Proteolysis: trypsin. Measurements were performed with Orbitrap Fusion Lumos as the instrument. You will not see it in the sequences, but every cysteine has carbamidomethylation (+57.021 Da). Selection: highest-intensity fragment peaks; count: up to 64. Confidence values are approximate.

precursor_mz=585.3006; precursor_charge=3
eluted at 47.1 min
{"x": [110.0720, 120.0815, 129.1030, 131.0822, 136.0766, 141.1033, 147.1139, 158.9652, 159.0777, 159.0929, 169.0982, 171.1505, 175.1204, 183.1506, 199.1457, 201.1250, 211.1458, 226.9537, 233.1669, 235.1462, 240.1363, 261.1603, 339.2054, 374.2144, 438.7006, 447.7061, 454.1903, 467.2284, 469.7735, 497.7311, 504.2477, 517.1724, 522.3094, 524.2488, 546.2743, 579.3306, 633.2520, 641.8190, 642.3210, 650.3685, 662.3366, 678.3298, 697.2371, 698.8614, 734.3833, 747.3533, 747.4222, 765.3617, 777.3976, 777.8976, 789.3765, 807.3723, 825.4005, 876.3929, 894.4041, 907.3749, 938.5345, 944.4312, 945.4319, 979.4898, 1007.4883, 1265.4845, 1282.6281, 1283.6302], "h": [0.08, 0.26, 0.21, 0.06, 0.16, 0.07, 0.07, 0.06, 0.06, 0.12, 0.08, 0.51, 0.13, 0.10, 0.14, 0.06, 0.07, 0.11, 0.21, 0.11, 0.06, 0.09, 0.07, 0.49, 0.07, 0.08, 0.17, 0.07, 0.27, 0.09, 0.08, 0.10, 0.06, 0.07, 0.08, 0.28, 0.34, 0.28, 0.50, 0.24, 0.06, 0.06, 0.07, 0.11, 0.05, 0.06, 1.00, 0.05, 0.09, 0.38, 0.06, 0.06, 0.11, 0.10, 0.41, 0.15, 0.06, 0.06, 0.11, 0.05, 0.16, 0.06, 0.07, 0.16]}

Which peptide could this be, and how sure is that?
LSHEGPGSELPAGALYR
ID confidence: almost certain, 99%

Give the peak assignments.
175.1204: y1; 522.3094: y4; 579.3306: y5; 650.3685: y6; 747.4222: y7; 374.2144: y7++; 777.3976: y15++; 201.1250: b2; 467.2284: b4; 524.2488: b5; 678.3298: b7; 765.3617: b8; 894.4041: b9; 447.7061: b9++; 1007.4883: b10; 504.2477: b10++; 747.3533: b8-H2O; 876.3929: b9-H2O; 438.7006: b9-H2O++; 979.4898: a10; 339.2054: int. LPAG; 110.0720: H immonium; 136.0766: Y immonium

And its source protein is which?
Dynactin subunit 1 (DCTN1, Q14203), residues 1134 to 1150.

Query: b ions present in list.
b2, b4, b5, b7, b8, b9 and b10.

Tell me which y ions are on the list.
y1, y4, y5, y6, y7 and y15.

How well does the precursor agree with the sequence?
m/z (calc) = 585.3004; error = +0.3 ppm.